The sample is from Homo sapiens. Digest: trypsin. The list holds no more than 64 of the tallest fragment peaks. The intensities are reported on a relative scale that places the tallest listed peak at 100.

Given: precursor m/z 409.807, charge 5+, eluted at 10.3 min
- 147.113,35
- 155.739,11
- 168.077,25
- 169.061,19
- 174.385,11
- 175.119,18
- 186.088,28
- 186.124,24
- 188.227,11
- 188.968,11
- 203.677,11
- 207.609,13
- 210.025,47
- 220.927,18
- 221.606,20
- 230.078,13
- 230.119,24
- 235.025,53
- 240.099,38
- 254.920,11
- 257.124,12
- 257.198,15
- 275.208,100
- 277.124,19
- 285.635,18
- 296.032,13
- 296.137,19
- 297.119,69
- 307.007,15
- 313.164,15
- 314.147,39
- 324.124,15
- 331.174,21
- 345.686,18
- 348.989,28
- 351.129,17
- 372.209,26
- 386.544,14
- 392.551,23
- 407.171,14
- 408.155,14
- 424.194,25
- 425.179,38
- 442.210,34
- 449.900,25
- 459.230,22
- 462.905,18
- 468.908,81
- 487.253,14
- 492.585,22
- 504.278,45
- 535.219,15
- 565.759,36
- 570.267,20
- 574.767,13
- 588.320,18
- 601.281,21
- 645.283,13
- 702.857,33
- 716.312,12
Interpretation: QGQQQAGGDGKTEQKGGDKK (99%)
Chemical formula: C81H137N29O33; Calculated mass: 2043.9934 Da; Matched intensity: 52%; Bond coverage: 9 of 19; Precursor neutral mass: 2043.999 Da; Order not fixed by the main ion series: Q1-G2, G8-D9, G10-K15, G16-D18
Interpreted peaks: 147.11 (y1) | 168.08 (b2-H2O) | 169.06 (b2-NH3) | 186.09 (b2) | 186.12 (internal GK) | 230.08 (internal GGD) | 257.12 (internal QQ) | 257.20 (y2-H2O) | 275.21 (y2) | 296.14 (b3-H2O) | 297.12 (b3-NH3) | 314.15 (b3) | 372.21 (y7-NH3++) | 392.55 (y11+++) | 424.19 (b4-H2O) | 425.18 (b4-NH3) | 449.90 (y13+++) | 468.91 (y14+++) | 487.25 (y5-NH3) | 492.59 (y15+++) | 504.28 (y5) | 570.27 (b5) | 588.32 (y11++) | 702.86 (y14++)